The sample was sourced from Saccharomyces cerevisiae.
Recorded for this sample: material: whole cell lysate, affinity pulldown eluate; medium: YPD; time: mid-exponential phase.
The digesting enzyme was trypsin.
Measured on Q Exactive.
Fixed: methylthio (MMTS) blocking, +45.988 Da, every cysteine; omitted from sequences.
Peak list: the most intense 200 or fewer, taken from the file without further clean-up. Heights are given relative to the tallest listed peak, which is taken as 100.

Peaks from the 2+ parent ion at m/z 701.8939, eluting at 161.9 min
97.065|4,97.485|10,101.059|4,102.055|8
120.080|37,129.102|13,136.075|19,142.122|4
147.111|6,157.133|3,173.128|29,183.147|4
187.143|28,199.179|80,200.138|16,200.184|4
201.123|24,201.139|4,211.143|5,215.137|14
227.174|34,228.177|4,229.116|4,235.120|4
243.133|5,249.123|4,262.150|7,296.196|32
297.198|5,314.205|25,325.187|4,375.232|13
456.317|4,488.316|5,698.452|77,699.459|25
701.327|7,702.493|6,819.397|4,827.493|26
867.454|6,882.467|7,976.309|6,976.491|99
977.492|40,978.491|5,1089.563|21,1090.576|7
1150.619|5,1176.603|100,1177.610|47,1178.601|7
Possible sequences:
#1 LLSICEPLIISR	very high
Modifications: only the fixed ones
Elemental formula: C62H111N15O17S2
Explained intensity: 75%
Source protein: Vacuolar protein sorting-associated protein 35 (VPS35, P34110)
Residues: 486-497
Taxon: Saccharomyces cerevisiae
Neutral mass: 1401.773 Da
Fragment ions: 1176.603: y10, 976.491: y8, 199.179: a2, 698.452: y6, 1177.610: y10 M+1, 977.492: y8 M+1, 227.174: b2, 296.196: b3-H2O, 173.128: LS-CO internal, 827.493: y7, 699.459: y6 M+1, 314.205: b3, 201.123: LS internal, 1089.563: y9, 375.232: y3, 102.055: imm(E), 1090.576: y9 M+1, 262.150: y2, 297.198: b3-H2O M+1, 488.316: y4, 978.491: y8 M+2, 211.143: PL internal, 228.177: b2 M+1, 183.147: PL-CO internal, 200.184: a2 M+1